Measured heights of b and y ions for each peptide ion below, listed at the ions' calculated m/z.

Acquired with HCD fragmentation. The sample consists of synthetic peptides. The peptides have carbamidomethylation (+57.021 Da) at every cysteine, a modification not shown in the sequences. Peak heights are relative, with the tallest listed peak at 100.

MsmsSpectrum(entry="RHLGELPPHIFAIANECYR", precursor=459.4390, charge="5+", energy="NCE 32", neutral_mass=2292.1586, Mz=[175.119,204.129,232.640,249.610,294.167,297.161,338.182,346.526,353.703,384.221,402.230,407.251,433.244,450.756,456.923,464.273,498.213,519.286,575.828,593.315,627.255,649.362,684.880,706.399,741.298,741.422,803.452,812.336,1037.564], I=[34,2,1,4,6,10,58,32,24,21,33,1,24,6,16,1,42,100,47,25,25,48,74,32,16,6,4,2,4], assignment=["y1","b3^2+","b4^2+","y3^2+","b2","b5^2+","y2","b9^3+","b6^2+","b10^3+","b7^2+","b3","b11^3+","b8^2+","b12^3+","b4","y3","b9^2+","b10^2+","b5","y4","b11^2+","b12^2+","b6","y5","b13^2+","b7","y6","b9"])

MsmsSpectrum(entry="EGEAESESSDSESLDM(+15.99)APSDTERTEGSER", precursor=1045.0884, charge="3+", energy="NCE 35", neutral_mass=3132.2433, Mz=[175.119,187.071,304.162,316.114,387.151,417.707,448.215,516.194,532.752,603.226,678.305,682.308,717.826,791.344,834.406,848.858,905.400,948.916,1013.437,1056.953,1064.497,1114.466,1157.982,1179.524,1201.498,1266.020,1309.536], I=[43,56,5,21,16,8,44,7,45,9,14,99,43,100,9,27,16,23,22,38,47,22,38,6,35,40,14], assignment=["y1","b2","y2","b3","b4","y7^2+","y4","b5","y9^2+","b6","y6","y12^2+","y13^2+","y14^2+","y7","y15^2+","y16^2+","y17^2+","y18^2+","y19^2+","y9","y20^2+","y21^2+","y10","y22^2+","y23^2+","y24^2+"])

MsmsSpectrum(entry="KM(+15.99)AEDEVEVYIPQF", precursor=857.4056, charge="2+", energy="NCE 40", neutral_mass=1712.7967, Mz=[166.086,276.138,294.145,347.175,391.198,476.217,504.282,591.244,720.287,819.355,948.398,1047.466,1210.530], I=[12,68,30,2,100,5,2,8,13,13,21,10,2], assignment=["y1","b2","y2","b3","y3","b4","y4","b5","b6","b7","b8","b9","b10"])

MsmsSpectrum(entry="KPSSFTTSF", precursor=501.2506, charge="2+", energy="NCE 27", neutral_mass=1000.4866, Mz=[166.086,226.155,253.118,313.187,324.671,354.166,375.195,400.219,418.711,455.214,547.287,648.335,749.383,776.346,836.415,873.399], I=[100,4,78,2,2,6,1,3,1,1,12,25,65,1,64,1], assignment=["y1","b2","y2","b3","b6^2+","y3","b7^2+","b4","b8^2+","y4","b5","b6","b7","y7","b8","y8"])

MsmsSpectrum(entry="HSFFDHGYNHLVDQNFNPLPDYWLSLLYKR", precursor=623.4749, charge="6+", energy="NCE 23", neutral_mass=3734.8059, Mz=[175.119,225.098,303.214,386.164,390.242,414.841,446.784,452.535,466.277,485.266,519.235,523.901,539.824,555.312,566.587,579.361,593.326,604.601,621.757,634.262,653.624,678.299,678.869,691.638,723.989,727.396,779.477,783.938,832.464,849.376,889.485,892.561,906.398,979.932,1036.953,1078.641,1453.784], I=[1,1,1,1,1,1,1,2,1,9,10,2,1,5,8,1,1,47,2,1,18,1,1,46,1,100,3,2,15,2,2,1,5,2,1,1,1], assignment=["y1","b2","y2","b6^2+","y6^2+","b10^3+","y7^2+","b11^3+","y3","y11^3+","b4","b13^3+","y8^2+","y13^3+","b14^3+","y4","y14^3+","b15^3+","b10^2+","b5","b16^3+","b11^2+","y10^2+","b17^3+","b18^3+","y11^2+","y6","y12^2+","y13^2+","b14^2+","y14^2+","y7","b15^2+","b16^2+","b17^2+","y8","y11"])

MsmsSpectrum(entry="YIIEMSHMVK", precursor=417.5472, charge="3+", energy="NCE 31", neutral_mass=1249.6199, Mz=[147.113,246.181,257.644,277.155,366.680,377.222,431.202,487.744,514.281,601.313,732.353,861.396,974.480], I=[38,4,3,19,9,17,8,16,22,39,82,100,5], assignment=["y1","y2","y4^2+","b2","y6^2+","y3","y7^2+","y8^2+","y4","y5","y6","y7","y8"])

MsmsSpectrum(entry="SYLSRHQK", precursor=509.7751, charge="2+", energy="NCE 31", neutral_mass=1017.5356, Mz=[147.113,251.103,275.171,364.187,384.727,412.230,436.722,466.259,607.320,655.363,744.379,768.448,872.437], I=[100,66,10,7,29,10,34,22,14,51,40,70,26], assignment=["y1","b2","y2","b3","y6^2+","y3","b7^2+","y7^2+","b5","y5","b6","y6","b7"])

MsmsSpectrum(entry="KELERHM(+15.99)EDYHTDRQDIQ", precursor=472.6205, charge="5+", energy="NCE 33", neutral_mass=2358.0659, Mz=[147.076,258.145,260.160,328.690,357.175,371.229,395.517,397.219,438.215,470.737,495.558,500.271,503.246,506.744,529.240,535.258,592.772,619.616,674.304,700.645,701.317], I=[97,9,6,5,3,3,4,13,4,5,13,4,12,4,5,9,100,5,34,70,55], assignment=["y1","b2","y2","b5^2+","b8^3+","b3","b9^3+","b6^2+","y7^2+","b7^2+","b11^3+","b4","y4","y8^2+","b12^3+","b8^2+","b9^2+","b14^3+","b10^2+","b16^3+","y16^3+"])

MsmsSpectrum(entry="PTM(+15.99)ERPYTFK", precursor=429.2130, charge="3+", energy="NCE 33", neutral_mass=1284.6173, Mz=[147.113,199.108,294.181,316.147,328.176,346.143,364.673,395.229,406.227,446.205,470.748,496.729,544.266,558.292,594.790,631.287,655.345,811.446,891.403,940.489,992.451], I=[82,19,38,8,3,2,4,15,7,18,13,23,29,4,100,5,15,3,4,9,8], assignment=["y1","b2","y2","b5^2+","y5^2+","b3","b6^2+","y3","y6^2+","b7^2+","y7^2+","b8^2+","y8^2+","y4","y9^2+","b5","y5","y6","b7","y7","b8"])

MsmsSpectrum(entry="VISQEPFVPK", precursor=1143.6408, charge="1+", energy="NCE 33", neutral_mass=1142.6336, Mz=[147.113,213.160,244.166,300.192,343.234,428.250,490.302,557.293,587.355,654.346,716.398,801.414,844.456,900.483,931.488], I=[3,19,73,5,16,15,2,86,100,14,8,49,3,48,13], assignment=["y1","b2","y2","b3","y3","b4","y4","b5","y5","b6","y6","b7","y7","b8","y8"])

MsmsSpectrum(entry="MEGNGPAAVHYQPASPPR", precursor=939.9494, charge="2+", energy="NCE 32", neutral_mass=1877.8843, Mz=[175.119,261.090,272.172,318.112,369.224,432.155,456.257,489.176,526.767,527.294,576.301,611.820,624.346,695.865,724.376,728.303,752.405,781.397,809.908,827.372,874.429,915.468,964.431,1052.527,1127.494,1151.596,1222.633,1255.552,1293.670,1390.723,1423.642,1447.744,1510.674,1618.808], I=[10,8,3,3,35,2,9,4,11,2,2,4,74,18,20,3,27,6,25,2,6,51,13,100,11,44,31,20,9,21,4,11,8,3], assignment=["y1","b2","y2","b3","y3","b4","y4","b5","y9^2+","y5","y10^2+","y11^2+","y6","y13^2+","y14^2+","b8","y7","y15^2+","y16^2+","b9","y17^2+","y8","b10","y9","b11","y10","y11","b12","y12","y13","b14","y14","b15","y16"])

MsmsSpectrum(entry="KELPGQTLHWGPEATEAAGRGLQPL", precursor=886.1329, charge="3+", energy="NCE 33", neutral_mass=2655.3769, Mz=[132.102,229.155,258.145,357.213,371.229,468.282,502.780,595.819,624.330,653.362,672.857,683.420,705.373,737.378,740.441,754.409,772.896,811.478,823.420,826.923,867.493,882.516,887.942,895.453,923.460,951.995,1002.518,1004.552,1011.558,1066.548,1095.059,1112.606,1143.585,1150.593,1183.643,1190.632,1200.127,1214.622,1247.653,1264.648,1409.738,1466.760], I=[5,100,22,2,68,2,21,5,9,4,2,1,3,7,18,4,6,18,2,2,17,31,2,16,4,4,4,21,17,2,6,22,53,4,13,5,7,13,4,4,10,18], assignment=["y1","y2","b2","y3","b3","b4","b9^2+","b10^2+","b11^2+","b6","b12^2+","y6","y14^2+","b13^2+","y7","b7","b14^2+","y8","b15^2+","y16^2+","b8","y9","b16^2+","y17^2+","b17^2+","y18^2+","y19^2+","b9","y10","y20^2+","y21^2+","y11","y22^2+","b22^2+","y12","b10","y23^2+","b23^2+","b11","y24^2+","y14","y15"])

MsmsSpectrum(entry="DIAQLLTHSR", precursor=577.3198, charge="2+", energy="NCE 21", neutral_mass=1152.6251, Mz=[175.119,229.118,262.151,300.155,399.210,427.746,428.214,463.264,500.258,519.806,541.298,613.342,654.382,726.426,755.430,854.484,892.489,925.521,979.521], I=[7,40,18,19,21,26,26,100,51,25,32,63,15,47,7,21,6,32,6], assignment=["y1","b2","y2","b3","y3","y7^2+","b4","y8^2+","y4","y9^2+","b5","y5","b6","y6","b7","y7","b8","y8","b9"])

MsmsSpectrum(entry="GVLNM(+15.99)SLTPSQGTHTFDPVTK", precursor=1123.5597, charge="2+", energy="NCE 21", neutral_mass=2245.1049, Mz=[248.160,444.282,531.260,559.309,618.292,731.376,807.425,832.423,931.951,988.973,1016.508,1045.515,1045.531,1050.507,1302.636,1414.696,1515.744,1715.860,1802.838], I=[5,100,5,6,4,10,7,30,7,10,10,11,11,14,5,62,24,5,44], assignment=["y2","y4","b5","y5","b6","b7","y7","b8","y17^2+","y18^2+","b10","y19^2+","y9","b20^2+","b13","y13","y14","y16","b17"])